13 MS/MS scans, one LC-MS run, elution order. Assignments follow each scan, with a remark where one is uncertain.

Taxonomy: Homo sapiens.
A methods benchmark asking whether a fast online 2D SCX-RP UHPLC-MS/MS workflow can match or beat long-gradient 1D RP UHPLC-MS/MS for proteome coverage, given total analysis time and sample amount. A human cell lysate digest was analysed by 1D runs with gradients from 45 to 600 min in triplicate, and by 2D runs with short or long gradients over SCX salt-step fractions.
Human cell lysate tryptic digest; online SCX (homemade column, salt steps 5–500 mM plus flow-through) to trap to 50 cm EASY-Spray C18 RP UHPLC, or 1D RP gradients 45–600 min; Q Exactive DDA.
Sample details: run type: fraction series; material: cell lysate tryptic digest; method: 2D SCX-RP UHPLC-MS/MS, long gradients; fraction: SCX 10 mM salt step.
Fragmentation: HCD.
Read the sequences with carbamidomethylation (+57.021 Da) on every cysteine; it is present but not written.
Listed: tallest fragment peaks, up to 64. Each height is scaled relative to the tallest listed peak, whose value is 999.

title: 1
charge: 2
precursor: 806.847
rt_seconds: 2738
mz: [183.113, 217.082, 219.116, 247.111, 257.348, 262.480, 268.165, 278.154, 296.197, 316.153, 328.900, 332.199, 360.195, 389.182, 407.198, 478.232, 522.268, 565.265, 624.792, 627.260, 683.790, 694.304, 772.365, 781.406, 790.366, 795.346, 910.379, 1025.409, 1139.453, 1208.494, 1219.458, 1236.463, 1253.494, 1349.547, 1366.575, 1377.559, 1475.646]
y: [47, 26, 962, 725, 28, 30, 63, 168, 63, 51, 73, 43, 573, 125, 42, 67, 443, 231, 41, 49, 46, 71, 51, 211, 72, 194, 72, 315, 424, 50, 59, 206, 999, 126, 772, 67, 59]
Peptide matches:
1. M(+15.99)VINNDDTESAEMK	99%
Modified residues: oxidation on M1 | Molecular formula: C63H105N17O28S2 | Explained intensity: 82% | Order taken from the database: M1-V2, M13-K14
Marked peaks: b2-CH4SO at 183.113, internal-DT at 217.082, a2 at 219.116, b2 at 247.111, y2 at 278.154, b3-CH4SO at 296.197, a3 at 332.199, b3 at 360.195, y3-H2O at 389.182, y3 at 407.198, y4 at 478.232, y5 at 565.265, y12++ at 683.790, y6 at 694.304, y7 at 795.346, y8 at 910.379, y9 at 1025.409, y10 at 1139.453, y11-NH3 at 1236.463, y11 at 1253.494, y12-NH3 at 1349.547, y12 at 1366.575

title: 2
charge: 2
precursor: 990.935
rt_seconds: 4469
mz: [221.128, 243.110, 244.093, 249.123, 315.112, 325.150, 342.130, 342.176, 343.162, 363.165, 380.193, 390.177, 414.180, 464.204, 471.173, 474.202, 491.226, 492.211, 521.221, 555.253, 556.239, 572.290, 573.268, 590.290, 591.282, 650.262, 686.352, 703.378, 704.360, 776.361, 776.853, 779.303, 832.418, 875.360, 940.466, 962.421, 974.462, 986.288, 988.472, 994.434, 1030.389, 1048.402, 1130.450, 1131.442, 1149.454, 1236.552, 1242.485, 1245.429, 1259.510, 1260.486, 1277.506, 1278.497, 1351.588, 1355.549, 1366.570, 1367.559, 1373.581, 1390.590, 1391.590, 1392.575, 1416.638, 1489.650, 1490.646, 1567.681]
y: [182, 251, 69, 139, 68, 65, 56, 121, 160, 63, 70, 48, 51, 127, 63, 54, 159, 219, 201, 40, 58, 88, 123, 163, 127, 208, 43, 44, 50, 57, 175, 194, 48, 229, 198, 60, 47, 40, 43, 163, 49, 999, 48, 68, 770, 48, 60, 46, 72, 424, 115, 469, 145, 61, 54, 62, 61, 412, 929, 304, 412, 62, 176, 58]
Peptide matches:
1. TFNQVIQ(+0.98)TGPDEEGSDDK	70%
2. TFNQ(+0.98)VIQTGPDEEGSDDK	25%
Localization is not certain.
Marked peaks (first sequence): a2 at 221.128, internal-NQ at 243.110, b2 at 249.123, internal-PDE at 342.130, internal-NQV at 342.176, b3 at 363.165, internal-FNQ at 390.177, y4 at 464.204, internal-PDEE at 471.173, b4-NH3 at 474.202, b4 at 491.226, y5 at 521.221, b5-NH3 at 573.268, b5 at 590.290, y6 at 650.262, b6-NH3 at 686.352, b6 at 703.378, y7 at 779.303, b7 at 832.418, y10-H2O at 1030.389, y10 at 1048.402, y11-H2O at 1131.442, y11 at 1149.454, y12-H2O at 1260.486, y12 at 1278.497, y13-H2O at 1373.581, y13 at 1391.590, y14 at 1490.646

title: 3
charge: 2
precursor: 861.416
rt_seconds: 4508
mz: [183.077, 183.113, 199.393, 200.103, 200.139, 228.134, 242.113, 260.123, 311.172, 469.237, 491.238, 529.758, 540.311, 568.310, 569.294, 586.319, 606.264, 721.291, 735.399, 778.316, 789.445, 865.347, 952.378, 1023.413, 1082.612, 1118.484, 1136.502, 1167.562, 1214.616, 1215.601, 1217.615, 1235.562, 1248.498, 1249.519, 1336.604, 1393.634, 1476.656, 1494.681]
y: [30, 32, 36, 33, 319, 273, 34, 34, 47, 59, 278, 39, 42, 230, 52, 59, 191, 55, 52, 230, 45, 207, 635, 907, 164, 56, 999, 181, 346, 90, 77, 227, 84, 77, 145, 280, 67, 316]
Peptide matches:
1. NITGTVLASSGDDGCVR	99%
Modified residues: only the fixed ones | Molecular formula: C68H116N22O28S | Explained intensity: 80% | Order taken from the database: N1-I2, G14-R17
Marked peaks: a2 at 200.139, b2 at 228.134, internal-TGT-H2O at 242.113, internal-TGT at 260.123, b3-H2O at 311.172, b5-H2O at 469.237, y4 at 491.238, b6-H2O at 568.310, b6-NH3 at 569.294, b6 at 586.319, y5 at 606.264, y6 at 721.291, y7 at 778.316, y8 at 865.347, y9 at 952.378, y10 at 1023.413, y11-H2O at 1118.484, y11 at 1136.502, y12 at 1235.562, y13 at 1336.604, y14 at 1393.634, y15 at 1494.681

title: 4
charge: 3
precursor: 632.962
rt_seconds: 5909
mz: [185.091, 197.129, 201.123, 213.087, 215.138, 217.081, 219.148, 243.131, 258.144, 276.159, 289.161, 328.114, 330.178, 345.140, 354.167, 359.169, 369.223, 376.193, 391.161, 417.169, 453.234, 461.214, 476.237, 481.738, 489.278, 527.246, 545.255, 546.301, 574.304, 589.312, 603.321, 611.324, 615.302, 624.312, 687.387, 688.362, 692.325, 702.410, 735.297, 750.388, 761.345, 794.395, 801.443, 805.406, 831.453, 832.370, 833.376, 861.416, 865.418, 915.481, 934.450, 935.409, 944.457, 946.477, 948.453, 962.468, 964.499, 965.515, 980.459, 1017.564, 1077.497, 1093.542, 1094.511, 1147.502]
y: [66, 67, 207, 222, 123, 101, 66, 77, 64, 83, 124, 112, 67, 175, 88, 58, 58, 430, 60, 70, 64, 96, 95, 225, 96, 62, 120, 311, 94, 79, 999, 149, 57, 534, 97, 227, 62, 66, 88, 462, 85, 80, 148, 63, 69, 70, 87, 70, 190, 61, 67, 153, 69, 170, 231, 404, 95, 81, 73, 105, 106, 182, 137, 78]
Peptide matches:
1. TVSEQFQDPDFGGLSGGR	99%
Modified residues: none | Molecular formula: C81H121N23O30 | Explained intensity: 53% | Order taken from the database: T1-V2, S3-Q5, G16-R18
Marked peaks: internal-DP-CO at 185.091, b2 at 201.123, internal-DP at 213.087, internal-SE at 217.081, internal-GLS at 258.144, y3 at 289.161, internal-DPD at 328.114, internal-SEQ at 345.140, y4-NH3 at 359.169, y4 at 376.193, internal-FQD at 391.161, y10++ at 481.738, y5 at 489.278, b5-H2O at 527.246, b5 at 545.255, y6 at 546.301, y7 at 603.321, b6 at 692.325, y8 at 750.388, y9 at 865.418, b8 at 935.409, y10-H2O at 944.457, y10 at 962.468, y11 at 1077.497

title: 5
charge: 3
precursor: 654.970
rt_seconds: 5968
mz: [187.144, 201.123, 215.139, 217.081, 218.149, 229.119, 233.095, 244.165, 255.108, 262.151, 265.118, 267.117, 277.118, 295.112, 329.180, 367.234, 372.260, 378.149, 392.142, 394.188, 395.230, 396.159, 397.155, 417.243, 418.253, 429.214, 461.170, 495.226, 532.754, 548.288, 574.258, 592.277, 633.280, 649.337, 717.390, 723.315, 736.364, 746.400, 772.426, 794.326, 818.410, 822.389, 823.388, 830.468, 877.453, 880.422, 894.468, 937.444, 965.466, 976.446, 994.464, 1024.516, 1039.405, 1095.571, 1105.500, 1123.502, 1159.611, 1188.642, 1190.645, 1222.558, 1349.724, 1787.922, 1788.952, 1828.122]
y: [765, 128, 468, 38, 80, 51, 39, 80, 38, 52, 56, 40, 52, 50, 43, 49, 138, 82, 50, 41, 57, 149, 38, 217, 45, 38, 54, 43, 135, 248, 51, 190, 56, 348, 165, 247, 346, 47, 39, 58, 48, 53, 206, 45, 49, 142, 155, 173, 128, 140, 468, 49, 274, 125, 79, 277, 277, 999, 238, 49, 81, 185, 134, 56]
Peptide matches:
1. TLMTYMVEGGGSSTMAQAK	99%
Modified residues: none | Molecular formula: C81H135N21O29S3 | Explained intensity: 56% | Order taken from the database: T1-L2, M3-M6, A16-Q17, A18-K19
Marked peaks: a2 at 187.144, y2-NH3 at 201.123, b2 at 215.139, y2 at 218.149, internal-VE at 229.119, internal-MT at 233.095, internal-TY at 265.118, internal-YM-CO at 267.117, internal-YM at 295.112, y3-NH3 at 329.180, internal-MTY-H2O at 378.149, internal-MTY at 396.159, y4 at 417.243, b4-H2O at 429.214, internal-TYMV at 495.226, y5 at 548.288, b5-H2O at 592.277, y6 at 649.337, b6-H2O at 723.315, y7 at 736.364, b7-H2O at 822.389, y8 at 823.388, y9 at 880.422, y10 at 937.444, y11-H2O at 976.446, y11 at 994.464, y12-H2O at 1105.500, y12 at 1123.502, y13 at 1222.558

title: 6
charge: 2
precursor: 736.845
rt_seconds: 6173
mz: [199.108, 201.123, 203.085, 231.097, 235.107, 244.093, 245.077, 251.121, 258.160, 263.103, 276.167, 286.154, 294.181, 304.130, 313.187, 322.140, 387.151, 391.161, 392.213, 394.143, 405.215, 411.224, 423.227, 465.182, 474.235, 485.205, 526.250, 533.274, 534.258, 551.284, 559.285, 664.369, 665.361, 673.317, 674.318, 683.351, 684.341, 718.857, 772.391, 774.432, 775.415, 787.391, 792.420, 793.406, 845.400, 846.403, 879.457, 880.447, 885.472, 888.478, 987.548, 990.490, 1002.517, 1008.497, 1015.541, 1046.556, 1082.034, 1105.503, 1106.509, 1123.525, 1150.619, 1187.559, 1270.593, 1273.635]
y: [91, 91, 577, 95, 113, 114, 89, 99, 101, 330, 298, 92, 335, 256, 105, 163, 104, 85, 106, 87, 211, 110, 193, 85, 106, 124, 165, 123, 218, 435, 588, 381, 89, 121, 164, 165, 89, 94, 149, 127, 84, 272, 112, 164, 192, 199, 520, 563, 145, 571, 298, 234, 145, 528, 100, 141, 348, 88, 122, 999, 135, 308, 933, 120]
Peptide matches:
1. AMFDQ(+0.98)SQIQEFK	75%
2. AMFDQSQ(+0.98)IQEFK	25%
Localization is not certain.
Marked peaks (first sequence): b2 at 203.085, internal-FD-CO at 235.107, internal-DQ(+0.98) at 245.077, internal-FD at 263.103, y2 at 294.181, internal-MFD at 394.143, y3-H2O at 405.215, y3 at 423.227, b4 at 465.182, y4-H2O at 533.274, y4-NH3 at 534.258, y4 at 551.284, y5 at 664.369, y6 at 792.420, y7 at 879.457, y8-H2O at 990.490, y8 at 1008.497, y9-H2O at 1105.503, y9-NH3 at 1106.509, y9 at 1123.525, y10 at 1270.593

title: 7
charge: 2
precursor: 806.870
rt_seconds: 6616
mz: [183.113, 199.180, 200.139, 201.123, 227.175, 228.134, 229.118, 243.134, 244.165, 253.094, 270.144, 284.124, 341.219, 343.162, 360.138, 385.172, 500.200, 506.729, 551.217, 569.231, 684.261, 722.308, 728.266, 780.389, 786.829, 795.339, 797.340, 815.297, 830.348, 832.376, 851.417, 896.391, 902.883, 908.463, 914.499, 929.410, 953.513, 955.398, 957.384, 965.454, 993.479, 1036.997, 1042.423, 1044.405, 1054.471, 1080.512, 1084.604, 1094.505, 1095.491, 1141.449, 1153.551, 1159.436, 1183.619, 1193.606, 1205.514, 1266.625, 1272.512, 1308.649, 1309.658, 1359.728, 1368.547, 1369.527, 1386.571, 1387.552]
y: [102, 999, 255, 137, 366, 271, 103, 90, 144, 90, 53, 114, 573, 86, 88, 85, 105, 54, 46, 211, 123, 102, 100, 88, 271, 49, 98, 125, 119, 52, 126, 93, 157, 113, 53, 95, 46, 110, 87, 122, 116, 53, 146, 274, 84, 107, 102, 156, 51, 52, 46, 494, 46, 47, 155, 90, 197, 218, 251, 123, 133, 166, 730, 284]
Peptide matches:
1. LINLDSCIDHSYY	99%
Modified residues: only the fixed ones | Molecular formula: C71H105N17O24S | Explained intensity: 53% | Order taken from the database: H10-Y13
Marked peaks: a2 at 199.180, internal-IN-CO at 200.139, internal-LD-CO at 201.123, b2 at 227.175, internal-IN at 228.134, internal-LD at 229.118, internal-DH at 253.094, b3 at 341.219, internal-NLD at 343.162, y4-H2O at 551.217, y4 at 569.231, y5 at 684.261, y6 at 797.340, y7 at 957.384, y8 at 1044.405, y9 at 1159.436, y10 at 1272.512, y11-H2O at 1368.547, y11-NH3 at 1369.527, y11 at 1386.571

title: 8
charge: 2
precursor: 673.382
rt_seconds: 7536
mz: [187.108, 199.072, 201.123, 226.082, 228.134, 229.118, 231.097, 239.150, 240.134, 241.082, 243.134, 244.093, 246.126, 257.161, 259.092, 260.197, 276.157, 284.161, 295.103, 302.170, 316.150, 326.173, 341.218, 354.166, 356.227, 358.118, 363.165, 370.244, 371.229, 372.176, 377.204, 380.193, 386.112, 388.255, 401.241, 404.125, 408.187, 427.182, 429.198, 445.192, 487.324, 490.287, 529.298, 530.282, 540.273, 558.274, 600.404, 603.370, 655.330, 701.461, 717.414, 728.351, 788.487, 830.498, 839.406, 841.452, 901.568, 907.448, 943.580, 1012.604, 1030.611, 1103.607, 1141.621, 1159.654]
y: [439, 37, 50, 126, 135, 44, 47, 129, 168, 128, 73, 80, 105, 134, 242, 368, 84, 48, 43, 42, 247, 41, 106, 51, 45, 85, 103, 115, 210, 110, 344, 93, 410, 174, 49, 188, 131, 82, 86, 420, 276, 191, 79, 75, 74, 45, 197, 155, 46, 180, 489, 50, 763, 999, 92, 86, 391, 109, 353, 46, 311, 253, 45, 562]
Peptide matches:
1. SVEEISTLVQKL	99%
Modified residues: none | Molecular formula: C59H104N14O21 | Explained intensity: 54% | Order taken from the database: S1-V2, K11-L12
Marked peaks: b2 at 187.108, internal-IS at 201.123, internal-VQ at 228.134, internal-VE at 229.118, internal-EE-CO at 231.097, internal-EE-H2O at 241.082, internal-EI at 243.134, internal-QK at 257.161, internal-EE at 259.092, y2 at 260.197, internal-IST-H2O at 284.161, internal-IST at 302.170, b3 at 316.150, internal-LVQ at 341.218, internal-EEI-H2O at 354.166, internal-VQK at 356.227, y3-H2O at 370.244, y3-NH3 at 371.229, internal-EEI at 372.176, y3 at 388.255, internal-STLV at 401.241, b4-H2O at 427.182, b4 at 445.192, y4 at 487.324, a5 at 530.282, b5 at 558.274, y5 at 600.404, y6 at 701.461, b7-H2O at 728.351, y7 at 788.487, y8 at 901.568, y9-H2O at 1012.604, y9 at 1030.611, y10 at 1159.654

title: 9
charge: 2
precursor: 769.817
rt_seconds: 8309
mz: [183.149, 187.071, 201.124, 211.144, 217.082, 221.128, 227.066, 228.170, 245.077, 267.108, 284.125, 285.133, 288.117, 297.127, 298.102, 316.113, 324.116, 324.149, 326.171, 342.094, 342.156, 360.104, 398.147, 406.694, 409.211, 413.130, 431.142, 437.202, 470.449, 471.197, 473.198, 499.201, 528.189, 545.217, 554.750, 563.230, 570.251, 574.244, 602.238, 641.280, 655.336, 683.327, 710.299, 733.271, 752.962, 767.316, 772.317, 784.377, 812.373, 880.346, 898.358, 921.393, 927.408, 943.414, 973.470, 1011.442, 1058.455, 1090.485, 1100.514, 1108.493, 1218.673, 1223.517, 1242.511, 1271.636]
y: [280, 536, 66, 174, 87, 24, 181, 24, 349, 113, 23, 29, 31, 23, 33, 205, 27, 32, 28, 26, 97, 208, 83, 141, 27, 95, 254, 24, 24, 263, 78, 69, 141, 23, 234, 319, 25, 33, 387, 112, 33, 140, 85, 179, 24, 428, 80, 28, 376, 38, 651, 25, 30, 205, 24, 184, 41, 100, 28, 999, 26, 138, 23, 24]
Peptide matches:
1. ADEDPIMGFHQ(+0.98)MF	99%
Modified residues: deamidation on Q11 | Molecular formula: C68H95N15O22S2 | Explained intensity: 75% | Order taken from the database: A1-D2, H10-Q11, M12-F13
Marked peaks: internal-PI-CO at 183.149, b2 at 187.071, internal-PI at 211.144, internal-DE-CO at 217.082, internal-DE-H2O at 227.066, internal-DE at 245.077, internal-HQ(+0.98) at 267.108, internal-FH at 285.133, a3 at 288.117, y2 at 297.127, b3-H2O at 298.102, b3 at 316.113, internal-DPI at 326.171, internal-DED-H2O at 342.094, internal-GFH at 342.156, internal-DED at 360.104, internal-HQ(+0.98)M at 398.147, b4-H2O at 413.130, b4 at 431.142, internal-GFHQ(+0.98) at 471.197, internal-MGFH at 473.198, b5 at 528.189, y4-H2O at 545.217, y9++ at 554.750, y4 at 563.230, b6 at 641.280, y5 at 710.299, y6 at 767.316, b7 at 772.317, y7 at 898.358, y8 at 1011.442, y9 at 1108.493, y10 at 1223.517, b11 at 1242.511

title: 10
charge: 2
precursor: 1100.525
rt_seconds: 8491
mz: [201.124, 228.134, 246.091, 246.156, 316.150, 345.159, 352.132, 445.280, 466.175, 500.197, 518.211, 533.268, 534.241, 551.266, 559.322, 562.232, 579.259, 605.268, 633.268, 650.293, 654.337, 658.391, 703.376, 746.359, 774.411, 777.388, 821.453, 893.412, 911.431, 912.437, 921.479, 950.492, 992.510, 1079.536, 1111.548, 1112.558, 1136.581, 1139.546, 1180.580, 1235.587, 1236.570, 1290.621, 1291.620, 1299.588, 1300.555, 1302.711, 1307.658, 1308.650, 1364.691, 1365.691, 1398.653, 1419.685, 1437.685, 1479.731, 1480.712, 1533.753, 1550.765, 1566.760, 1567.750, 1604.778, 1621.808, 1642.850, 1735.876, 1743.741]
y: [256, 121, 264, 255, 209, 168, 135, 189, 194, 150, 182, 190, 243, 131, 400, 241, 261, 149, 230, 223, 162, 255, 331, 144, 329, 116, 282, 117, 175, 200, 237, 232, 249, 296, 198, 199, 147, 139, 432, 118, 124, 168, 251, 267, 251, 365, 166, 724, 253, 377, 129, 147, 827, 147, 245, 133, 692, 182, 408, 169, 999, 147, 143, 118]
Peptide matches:
1. GYMNIALEQTEEYVNGQLK	90%
Modified residues: none | Molecular formula: C96H150N24O33S | Explained intensity: 51% | Order taken from the database: G1-M3, G16-K19
Marked peaks: internal-NI at 228.134, internal-MN at 246.091, b3 at 352.132, y4 at 445.280, b4 at 466.175, a5 at 551.266, y5 at 559.322, b5-NH3 at 562.232, b5 at 579.259, b6-NH3 at 633.268, b6 at 650.293, y6 at 658.391, b7-NH3 at 746.359, y7 at 821.453, y8 at 950.492, y9 at 1079.536, y10 at 1180.580, y11-H2O at 1290.621, y11-NH3 at 1291.620, y11 at 1308.650, y12-H2O at 1419.685, y12 at 1437.685, y13-NH3 at 1533.753, y13 at 1550.765, y14-NH3 at 1604.778, y14 at 1621.808

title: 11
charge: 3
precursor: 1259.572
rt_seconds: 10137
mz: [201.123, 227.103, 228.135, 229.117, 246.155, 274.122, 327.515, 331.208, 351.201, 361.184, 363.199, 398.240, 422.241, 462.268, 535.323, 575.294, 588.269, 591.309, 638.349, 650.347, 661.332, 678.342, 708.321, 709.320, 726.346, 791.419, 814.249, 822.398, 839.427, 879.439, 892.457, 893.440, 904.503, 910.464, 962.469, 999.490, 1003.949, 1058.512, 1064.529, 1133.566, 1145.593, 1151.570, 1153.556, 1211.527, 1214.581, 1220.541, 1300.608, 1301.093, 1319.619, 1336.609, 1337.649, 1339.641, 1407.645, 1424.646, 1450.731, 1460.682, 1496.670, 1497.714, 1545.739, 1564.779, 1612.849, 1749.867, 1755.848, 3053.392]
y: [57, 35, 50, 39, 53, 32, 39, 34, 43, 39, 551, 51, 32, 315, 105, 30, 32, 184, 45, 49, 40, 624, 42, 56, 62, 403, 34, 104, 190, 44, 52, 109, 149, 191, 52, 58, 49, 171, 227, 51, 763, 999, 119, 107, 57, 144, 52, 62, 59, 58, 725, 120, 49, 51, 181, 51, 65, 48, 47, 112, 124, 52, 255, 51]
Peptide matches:
1. TGGPLGNEIASGN(+0.98)GGAAAGDDEDGQNLWSCILSEVSTR	90%
Modified residues: deamidation on N13 | Molecular formula: C154H242N46O63S | Explained intensity: 64% | Order taken from the database: T1-E8, S11-D23, G24-Q25, S36-R38
Marked peaks: internal-LS at 201.123, internal-NL at 228.135, internal-EV at 229.117, internal-CI at 274.122, y3 at 363.199, y4 at 462.268, y5 at 591.309, y6 at 678.342, b8-H2O at 708.321, b8-NH3 at 709.320, b8 at 726.346, y7 at 791.419, b9-NH3 at 822.398, b9 at 839.427, b10-H2O at 892.457, b10-NH3 at 893.440, y8 at 904.503, b10 at 910.464, y9 at 1064.529, y10-H2O at 1133.566, y10 at 1151.570, b16-H2O at 1336.609, y11 at 1337.649, b17-H2O at 1407.645, y12 at 1450.731, y13 at 1564.779, y15 at 1749.867

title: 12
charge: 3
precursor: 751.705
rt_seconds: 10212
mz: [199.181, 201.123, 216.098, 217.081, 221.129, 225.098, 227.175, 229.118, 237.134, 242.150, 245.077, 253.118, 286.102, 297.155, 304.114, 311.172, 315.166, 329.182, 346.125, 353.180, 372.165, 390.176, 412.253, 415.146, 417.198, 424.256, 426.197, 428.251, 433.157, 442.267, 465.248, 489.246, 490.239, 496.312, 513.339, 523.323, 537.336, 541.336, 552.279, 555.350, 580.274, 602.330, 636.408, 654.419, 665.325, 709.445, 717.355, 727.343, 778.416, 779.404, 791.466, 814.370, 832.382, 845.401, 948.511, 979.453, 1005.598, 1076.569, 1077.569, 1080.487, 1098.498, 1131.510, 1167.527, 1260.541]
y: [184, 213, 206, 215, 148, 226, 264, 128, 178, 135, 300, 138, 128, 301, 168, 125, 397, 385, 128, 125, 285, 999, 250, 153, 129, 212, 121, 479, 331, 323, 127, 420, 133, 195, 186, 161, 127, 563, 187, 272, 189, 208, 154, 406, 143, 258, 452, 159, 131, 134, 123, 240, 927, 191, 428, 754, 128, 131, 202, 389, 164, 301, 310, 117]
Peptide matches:
1. VSQLLLSTDESTFDDIVHSF	99%
Modified residues: none | Molecular formula: C100H153N23O36 | Explained intensity: 69% | Order taken from the database: V1-Q3, S7-E10, S11-T12, S19-F20
Marked peaks: internal-LL-CO at 199.181, internal-LS at 201.123, internal-SQ at 216.098, internal-TD at 217.081, internal-HS at 225.098, internal-LL at 227.175, internal-DI at 229.118, internal-VH at 237.134, internal-QL at 242.150, internal-DE at 245.077, y2 at 253.118, internal-STD-H2O at 286.102, b3-H2O at 297.155, internal-STD at 304.114, internal-SQL-H2O at 311.172, b3 at 315.166, internal-SQL at 329.182, internal-TDE at 346.125, y3-H2O at 372.165, y3 at 390.176, internal-LSTD at 417.198, b4 at 428.251, internal-STDE at 433.157, internal-SQLL at 442.267, internal-DIVH at 465.248, y4 at 489.246, a5 at 513.339, b5-H2O at 523.323, b5 at 541.336, y5 at 602.330, b6-H2O at 636.408, b6 at 654.419, y6 at 717.355, y7-H2O at 814.370, y7 at 832.382, y8 at 979.453, y10 at 1167.527

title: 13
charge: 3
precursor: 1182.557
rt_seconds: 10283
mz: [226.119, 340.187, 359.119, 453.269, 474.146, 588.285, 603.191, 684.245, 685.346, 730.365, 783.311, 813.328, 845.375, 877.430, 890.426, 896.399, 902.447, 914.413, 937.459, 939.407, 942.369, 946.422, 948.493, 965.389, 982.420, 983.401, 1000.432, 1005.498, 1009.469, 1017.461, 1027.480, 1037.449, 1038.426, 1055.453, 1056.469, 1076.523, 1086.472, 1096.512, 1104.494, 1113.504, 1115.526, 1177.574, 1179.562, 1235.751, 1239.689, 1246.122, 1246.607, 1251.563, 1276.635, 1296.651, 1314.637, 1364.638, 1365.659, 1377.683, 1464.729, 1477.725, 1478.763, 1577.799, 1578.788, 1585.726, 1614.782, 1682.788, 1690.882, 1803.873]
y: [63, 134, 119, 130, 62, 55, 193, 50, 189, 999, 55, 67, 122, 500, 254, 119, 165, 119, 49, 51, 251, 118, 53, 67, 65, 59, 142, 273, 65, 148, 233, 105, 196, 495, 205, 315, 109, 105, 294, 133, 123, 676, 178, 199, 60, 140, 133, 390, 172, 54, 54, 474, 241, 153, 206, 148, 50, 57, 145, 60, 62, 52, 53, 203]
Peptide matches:
1. DENDEPIEIPSEDDGTVLLSTVTAQFPGACGLR	99%
Modified residues: only the fixed ones | Molecular formula: C150H237N39O58S | Explained intensity: 49% | Order taken from the database: D1-N3, P6-I7, P10-V17, P27-R33
Marked peaks: internal-PGA at 226.119, internal-EPI at 340.187, b3 at 359.119, internal-PIEI at 453.269, b4 at 474.146, b5 at 603.191, y7 at 730.365, b7 at 813.328, y8 at 877.430, b8 at 942.369, y9 at 1005.498, b9-H2O at 1037.449, b9-NH3 at 1038.426, b9 at 1055.453, y10 at 1076.523, y11 at 1177.574, y24++ at 1246.122, y12 at 1276.635, y13 at 1377.683, y14 at 1464.729, y15 at 1577.799, y16 at 1690.882